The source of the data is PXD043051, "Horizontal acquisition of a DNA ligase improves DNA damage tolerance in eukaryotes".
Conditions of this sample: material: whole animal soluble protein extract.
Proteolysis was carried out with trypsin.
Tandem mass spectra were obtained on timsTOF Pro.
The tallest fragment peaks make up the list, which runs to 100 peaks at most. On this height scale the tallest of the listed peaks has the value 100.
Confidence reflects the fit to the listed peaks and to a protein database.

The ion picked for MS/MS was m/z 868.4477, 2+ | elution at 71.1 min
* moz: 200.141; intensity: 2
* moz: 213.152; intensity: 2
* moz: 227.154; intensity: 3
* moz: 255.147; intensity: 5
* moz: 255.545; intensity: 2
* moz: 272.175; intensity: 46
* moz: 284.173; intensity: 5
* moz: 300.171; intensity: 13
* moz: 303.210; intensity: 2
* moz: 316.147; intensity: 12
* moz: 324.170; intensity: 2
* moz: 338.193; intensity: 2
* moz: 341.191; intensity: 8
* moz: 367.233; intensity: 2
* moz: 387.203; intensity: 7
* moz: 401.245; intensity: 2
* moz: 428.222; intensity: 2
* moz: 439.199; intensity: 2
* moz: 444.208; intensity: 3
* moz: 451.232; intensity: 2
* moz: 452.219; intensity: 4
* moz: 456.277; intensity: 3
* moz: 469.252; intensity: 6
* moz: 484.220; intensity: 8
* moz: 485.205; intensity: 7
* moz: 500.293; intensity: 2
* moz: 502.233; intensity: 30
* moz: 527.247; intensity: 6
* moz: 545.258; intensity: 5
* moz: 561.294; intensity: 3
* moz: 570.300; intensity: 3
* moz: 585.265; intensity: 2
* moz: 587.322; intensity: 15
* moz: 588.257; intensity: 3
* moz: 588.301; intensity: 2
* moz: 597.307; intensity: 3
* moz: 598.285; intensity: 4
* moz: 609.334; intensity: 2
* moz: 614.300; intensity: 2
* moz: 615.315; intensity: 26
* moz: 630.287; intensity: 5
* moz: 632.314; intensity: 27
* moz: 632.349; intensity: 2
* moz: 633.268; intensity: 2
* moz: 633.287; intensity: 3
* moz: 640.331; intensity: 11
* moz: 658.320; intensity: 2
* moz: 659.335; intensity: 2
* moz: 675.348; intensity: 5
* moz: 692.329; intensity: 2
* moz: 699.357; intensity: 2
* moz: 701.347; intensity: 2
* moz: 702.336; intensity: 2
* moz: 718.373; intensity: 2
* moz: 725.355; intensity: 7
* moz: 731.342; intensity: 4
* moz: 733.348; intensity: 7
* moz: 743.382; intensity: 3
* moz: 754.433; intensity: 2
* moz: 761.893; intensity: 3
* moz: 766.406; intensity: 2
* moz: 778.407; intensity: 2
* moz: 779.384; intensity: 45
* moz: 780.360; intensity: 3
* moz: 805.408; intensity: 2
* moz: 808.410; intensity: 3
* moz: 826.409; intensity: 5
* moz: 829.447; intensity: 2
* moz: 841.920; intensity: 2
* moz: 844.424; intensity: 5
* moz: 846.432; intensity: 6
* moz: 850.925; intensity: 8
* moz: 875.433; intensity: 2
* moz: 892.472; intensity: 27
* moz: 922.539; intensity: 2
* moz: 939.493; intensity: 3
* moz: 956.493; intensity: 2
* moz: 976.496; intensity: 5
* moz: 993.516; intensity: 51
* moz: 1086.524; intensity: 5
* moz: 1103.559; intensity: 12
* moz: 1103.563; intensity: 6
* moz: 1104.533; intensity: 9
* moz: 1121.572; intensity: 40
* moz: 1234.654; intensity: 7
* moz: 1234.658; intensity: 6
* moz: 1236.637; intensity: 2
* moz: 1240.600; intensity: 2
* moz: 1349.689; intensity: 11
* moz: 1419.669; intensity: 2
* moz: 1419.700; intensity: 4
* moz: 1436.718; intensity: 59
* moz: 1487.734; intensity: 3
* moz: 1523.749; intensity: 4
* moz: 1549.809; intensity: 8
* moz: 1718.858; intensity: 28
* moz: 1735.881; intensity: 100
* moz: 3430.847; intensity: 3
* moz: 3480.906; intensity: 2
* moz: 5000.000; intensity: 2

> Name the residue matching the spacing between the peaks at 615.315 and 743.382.
The separation is 128.067, consistent with glutamine (Q) at residue mass 128.059.

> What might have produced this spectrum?
1. WISDIQTIFYQGHK, probability 0.99

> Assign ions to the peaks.
272.175 = a(2), 284.173 = y(2), 300.171 = b(2), 324.170 = y(3)-NH3, 341.191 = y(3), 387.203 = b(3), 439.199 = internal FYQ, 444.208 = internal SDIQ, 469.252 = y(4), 484.220 = b(4)-H2O, 502.233 = b(4), 561.294 = y(9) 2+, 587.322 = a(5), 597.307 = b(5)-H2O, 615.315 = b(5), 632.314 = y(5), 675.348 = y(11) 2+, 725.355 = b(6)-H2O, 743.382 = b(6), 766.406 = y(13)-H2O 2+, 779.384 = y(6), 826.409 = b(7)-H2O, 844.424 = b(7), 875.433 = y(7)-NH3, 892.472 = y(7), 939.493 = b(8)-H2O, 976.496 = y(8)-NH3, 993.516 = y(8), 1103.563 = y(9)-H2O, 1121.572 = y(9), 1234.658 = y(10), 1349.689 = y(11), 1419.700 = y(12)-NH3, 1436.718 = y(12), 1549.809 = y(13), 1735.881 = precursor

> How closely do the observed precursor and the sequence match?
The error is +4.5 ppm relative to the theoretical m/z of 868.4438.